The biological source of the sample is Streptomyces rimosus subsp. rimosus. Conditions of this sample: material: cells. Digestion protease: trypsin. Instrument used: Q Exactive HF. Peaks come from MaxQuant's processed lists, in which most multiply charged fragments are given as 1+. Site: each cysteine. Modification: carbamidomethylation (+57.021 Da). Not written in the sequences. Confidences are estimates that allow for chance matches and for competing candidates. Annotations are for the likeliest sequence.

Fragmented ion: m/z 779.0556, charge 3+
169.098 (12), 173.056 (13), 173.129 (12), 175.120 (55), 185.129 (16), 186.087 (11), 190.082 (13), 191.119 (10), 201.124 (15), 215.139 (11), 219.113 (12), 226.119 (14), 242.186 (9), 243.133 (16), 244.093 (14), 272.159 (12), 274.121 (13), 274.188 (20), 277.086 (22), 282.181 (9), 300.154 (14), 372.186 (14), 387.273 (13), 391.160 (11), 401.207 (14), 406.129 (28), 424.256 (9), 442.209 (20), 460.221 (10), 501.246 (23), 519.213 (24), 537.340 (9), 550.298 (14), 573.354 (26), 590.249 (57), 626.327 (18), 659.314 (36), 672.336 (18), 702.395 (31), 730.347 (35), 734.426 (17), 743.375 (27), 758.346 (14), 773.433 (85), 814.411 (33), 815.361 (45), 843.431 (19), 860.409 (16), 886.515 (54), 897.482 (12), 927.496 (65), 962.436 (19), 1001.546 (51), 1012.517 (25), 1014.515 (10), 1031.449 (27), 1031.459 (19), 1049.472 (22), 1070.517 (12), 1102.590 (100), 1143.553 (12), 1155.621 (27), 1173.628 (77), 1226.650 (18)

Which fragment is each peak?
175.120 = y1 | 274.188 = y2 | 387.273 = y3 | 573.354 = y4 | 702.395 = y5 | 773.433 = y6 | 886.515 = y7 | 1001.546 = y8 | 1102.590 = y9 | 1173.628 = y10 | 277.086 = b2 | 406.129 = b3 | 519.213 = b4 | 590.249 = b5 | 758.346 = b7 | 815.361 = b8 | 962.436 = b9 | 1049.472 = b10 | 1155.621 = y10-H2O | 1031.449 = b10-H2O | 730.347 = a7 | 169.098 = int. AP | 173.129 = int. SL-CO | 185.129 = int. LA | 201.124 = int. SL | 215.139 = int. EL-CO | 226.119 = int. PAG | 243.133 = int. EL | 272.159 = int. SLA | 282.181 = int. LAP | 300.154 = int. DIA | 401.207 = int. LATD | 460.221 = int. PAGFS

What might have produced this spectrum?
  M[Oxidation]EELAPAGFSLATDIAEWLVR 90%

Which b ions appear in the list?
b2, b3, b4, b5, b7, b8, b9 and b10.

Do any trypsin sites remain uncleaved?
None.